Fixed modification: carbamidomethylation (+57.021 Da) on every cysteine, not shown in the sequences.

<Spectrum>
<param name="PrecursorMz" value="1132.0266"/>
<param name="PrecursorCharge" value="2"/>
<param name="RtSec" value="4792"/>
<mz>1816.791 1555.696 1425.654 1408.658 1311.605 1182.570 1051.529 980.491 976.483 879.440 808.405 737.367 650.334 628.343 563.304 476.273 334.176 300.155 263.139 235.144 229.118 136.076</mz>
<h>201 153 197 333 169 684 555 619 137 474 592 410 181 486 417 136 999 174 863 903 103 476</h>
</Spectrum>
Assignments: [(476.27, "y4"), (563.30, "y5 +S"), (650.33, "y6 +S"), (737.37, "y7 +S"), (808.41, "y8 +A"), (879.44, "y9 +A"), (980.49, "y10 +T"), (1051.53, "y11 +A"), (1182.57, "y12 +M"), (1311.61, "y13 +E"), (1425.65, "y14 +N"), (1816.79, "y17 +DFE"), (263.14, "b2 +YV"), (334.18, "b3 +A"), (235.14, "a2"), (229.12, "internal LD"), (300.16, "internal ALD"), (136.08, "imm(Y)")]
Best match: YVALDFENEMATAASSSSLEK, probability 99%
Formula: C97H151N23O37S
Theoretical neutral mass: 2262.0362 Da
Error: +1.1 ppm
Backbone bonds with an ion: 14 of 20
Measured neutral mass: 2262.039 Da
Specificity: one end was not made by the enzyme
Order not shown by the fragments: Y1-V2, D5-E7, S18-K21

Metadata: Sample: Mus musculus. Sample conditions: material: soleus muscle fiber sarcoplasm, laser-microdissected; extract: tryptic digest. For digestion, trypsin was used. Which instrument? Q Exactive.